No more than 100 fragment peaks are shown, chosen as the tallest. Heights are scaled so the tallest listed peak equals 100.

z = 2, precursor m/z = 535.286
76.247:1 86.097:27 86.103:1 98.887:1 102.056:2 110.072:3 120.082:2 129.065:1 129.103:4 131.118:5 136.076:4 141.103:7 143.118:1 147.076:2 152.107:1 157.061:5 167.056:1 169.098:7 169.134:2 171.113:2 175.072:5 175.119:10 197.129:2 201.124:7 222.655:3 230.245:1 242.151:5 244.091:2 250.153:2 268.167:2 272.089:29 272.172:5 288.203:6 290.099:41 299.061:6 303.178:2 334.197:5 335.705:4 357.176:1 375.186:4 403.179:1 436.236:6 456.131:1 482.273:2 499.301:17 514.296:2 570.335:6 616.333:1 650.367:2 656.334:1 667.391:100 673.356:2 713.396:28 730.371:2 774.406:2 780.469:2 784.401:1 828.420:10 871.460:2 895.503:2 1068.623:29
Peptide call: SSDLPAPVQR - high, 99%
Modifications: none
Chemical formula: C45H76N14O16
Theoretical neutral mass: 1068.5564 Da
Bonds covered: 7 of 9
Protein: Uncharacterized protein (SMACR_06085, A0A8S8ZPP3)
Taxon: Sordaria macrospora
Precursor neutral mass: 1068.557 Da
Assigned peaks: 667.391 y6, 290.099 b3, 272.089 b3-H2O, 86.097 imm. L/I, 499.301 y4, 175.119 y1, 169.098 PA internal, 141.103 PA-CO internal, 570.335 y5, 157.061 b2-H2O, 334.197 y6++, 175.072 b2, 375.186 a4, 780.469 y7, 147.076 a2, 197.129 PV internal, 268.167 APV internal, 895.503 y8, 303.178 y2, 650.367 y6-NH3, 169.134 PV-CO internal, 482.273 y4-NH3, 403.179 b4

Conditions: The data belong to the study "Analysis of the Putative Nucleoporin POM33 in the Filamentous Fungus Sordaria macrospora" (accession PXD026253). Species of origin: Sordaria macrospora. The peptides result from digestion with trypsin. MS used: Q Exactive HF. Where isotope peaks gave a fragment's charge, it was converted to its singly charged m/z.